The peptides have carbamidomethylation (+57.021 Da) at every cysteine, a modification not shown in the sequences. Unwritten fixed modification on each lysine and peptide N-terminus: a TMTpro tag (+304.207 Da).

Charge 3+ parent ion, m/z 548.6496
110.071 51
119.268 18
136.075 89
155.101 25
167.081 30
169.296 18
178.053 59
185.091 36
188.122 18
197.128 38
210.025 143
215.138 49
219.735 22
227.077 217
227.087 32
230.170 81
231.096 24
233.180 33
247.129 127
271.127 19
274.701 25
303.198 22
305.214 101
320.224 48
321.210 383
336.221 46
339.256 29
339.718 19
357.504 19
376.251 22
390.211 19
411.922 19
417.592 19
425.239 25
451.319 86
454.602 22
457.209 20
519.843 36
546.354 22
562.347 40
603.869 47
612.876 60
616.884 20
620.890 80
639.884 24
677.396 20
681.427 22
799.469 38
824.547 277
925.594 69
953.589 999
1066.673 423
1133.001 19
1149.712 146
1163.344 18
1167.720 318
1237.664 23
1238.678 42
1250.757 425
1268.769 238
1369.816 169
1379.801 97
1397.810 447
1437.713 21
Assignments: 247.13 [y2 +ID]; 824.55 [b2 +SK]; 953.59 [b3 +E]; 1066.67 [b4 +L]; 1167.72 [b5 +T]; 1268.77 [b6 +T]; 1397.81 [b7 +E]; 1149.71 [b5-H2O]; 1250.76 [b6-H2O]; 1379.80 [b7-H2O]; 925.59 [a3]; 1369.82 [a7]; 197.13 [internal LT-H2O]; 215.14 [internal LT]; 231.10 [internal TE]; 562.35 [internal KE]; 305.21 [cleaved tag]
What it could be:
  SKELTTEID [0.99]
Molecular formula: C59[13C]14H124N12[15N]4O25
Theoretical neutral mass: 1642.9275 Da
Share of listed intensity explained: 64%
Precursor neutral mass: 1642.927 Da
Order taken from the database: S1-K2, I8-D9

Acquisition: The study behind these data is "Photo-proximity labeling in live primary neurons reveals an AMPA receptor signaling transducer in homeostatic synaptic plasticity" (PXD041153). Species: Rattus norvegicus. Experimental condition: material: primary neurons. Protease used: trypsin. Data acquired on Orbitrap Exploris 480. Multiply charged fragments may be listed at their singly charged m/z, since the data were charge-deconvoluted.